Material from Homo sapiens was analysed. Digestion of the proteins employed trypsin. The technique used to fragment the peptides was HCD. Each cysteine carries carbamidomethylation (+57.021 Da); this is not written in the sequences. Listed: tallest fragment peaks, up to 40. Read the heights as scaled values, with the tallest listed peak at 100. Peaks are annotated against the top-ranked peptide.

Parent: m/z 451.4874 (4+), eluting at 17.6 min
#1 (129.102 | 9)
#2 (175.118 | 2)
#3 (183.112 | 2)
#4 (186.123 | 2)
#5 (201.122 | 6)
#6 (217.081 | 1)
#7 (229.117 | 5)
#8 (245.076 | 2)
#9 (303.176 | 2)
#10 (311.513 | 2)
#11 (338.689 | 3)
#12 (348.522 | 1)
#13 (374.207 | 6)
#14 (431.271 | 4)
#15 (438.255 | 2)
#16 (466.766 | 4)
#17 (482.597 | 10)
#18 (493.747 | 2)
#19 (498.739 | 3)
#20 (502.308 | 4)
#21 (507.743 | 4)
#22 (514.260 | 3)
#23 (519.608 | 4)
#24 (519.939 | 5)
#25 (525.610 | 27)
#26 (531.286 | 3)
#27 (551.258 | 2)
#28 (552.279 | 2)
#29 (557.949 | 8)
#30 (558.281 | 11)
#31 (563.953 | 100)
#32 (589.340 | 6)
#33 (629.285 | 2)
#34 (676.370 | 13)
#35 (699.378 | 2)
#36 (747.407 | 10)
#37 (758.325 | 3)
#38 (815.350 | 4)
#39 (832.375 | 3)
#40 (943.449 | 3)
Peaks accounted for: 175.12 (y1 +R); 303.18 (y2 +Q); 431.27 (y3 +K); 502.31 (y4 +A); 589.34 (y5 +S); 676.37 (y6 +S); 338.69 (y6++); 747.41 (y7 +A); 374.21 (y7++); 438.26 (y8++ +K); 466.77 (y9++ +G); 311.51 (y9+++); 531.29 (y10++ +E); 482.60 (y13+++ +LRD); 525.61 (y14+++ +E); 563.95 (y15+++ +D); 229.12 (b2 +LD); 201.12 (a2); 186.12 (internal-GK); 217.08 (internal-DE-CO); 245.08 (internal-DE); 514.26 (internal-DELR)
Suggested sequence: LDELRDEGKASSAKQR [very high]
Mods: none; Calculated mass: 1801.9282 Da; Backbone bonds with an ion: 13 of 15; Source protein: Albumin (ALB, P02768); Location: 206-221; Protein's organism: Homo sapiens